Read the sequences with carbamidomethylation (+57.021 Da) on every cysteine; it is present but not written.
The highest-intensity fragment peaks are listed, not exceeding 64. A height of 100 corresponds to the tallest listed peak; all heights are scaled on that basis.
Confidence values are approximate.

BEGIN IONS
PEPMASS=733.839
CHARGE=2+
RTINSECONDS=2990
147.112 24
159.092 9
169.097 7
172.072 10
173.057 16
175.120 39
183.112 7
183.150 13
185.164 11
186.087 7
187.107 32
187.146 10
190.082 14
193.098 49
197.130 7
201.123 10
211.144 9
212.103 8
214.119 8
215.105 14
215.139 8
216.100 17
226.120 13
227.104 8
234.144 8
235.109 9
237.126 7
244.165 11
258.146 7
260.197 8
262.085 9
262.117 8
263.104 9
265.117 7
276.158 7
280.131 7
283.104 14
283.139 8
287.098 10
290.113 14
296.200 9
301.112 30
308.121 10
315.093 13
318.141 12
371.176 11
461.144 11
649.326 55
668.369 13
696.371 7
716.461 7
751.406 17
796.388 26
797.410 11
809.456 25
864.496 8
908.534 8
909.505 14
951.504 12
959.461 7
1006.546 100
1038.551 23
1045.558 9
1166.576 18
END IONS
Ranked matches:
1. DGQCPLFPFTER (near certain)
Modified residues: only the fixed ones
Chemical formula: C65H95N17O20S
Calculated mass: 1465.6660 Da
Intensity explained: 34%
Cleavages seen: 6 of 11
Measured neutral mass: 1465.663 Da
Stretches of unproven order: D1-G2, P5-L6, P8-E11
What each peak is: 175.120 is y1 | 649.326 is y5 | 796.388 is y6 | 1006.546 is y8 | 1166.576 is y9 | 173.057 is b2 | 301.112 is b3 | 461.144 is b4 | 283.104 is b3-H2O | 371.176 is internal CPL

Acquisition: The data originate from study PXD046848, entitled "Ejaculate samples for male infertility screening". Organism of origin: Homo sapiens. The sample: material: whole ejaculate; clinical group: healthy normozoospermic fertile. Protein digestion was performed with trypsin. Tandem mass spectra were obtained on Q Exactive HF.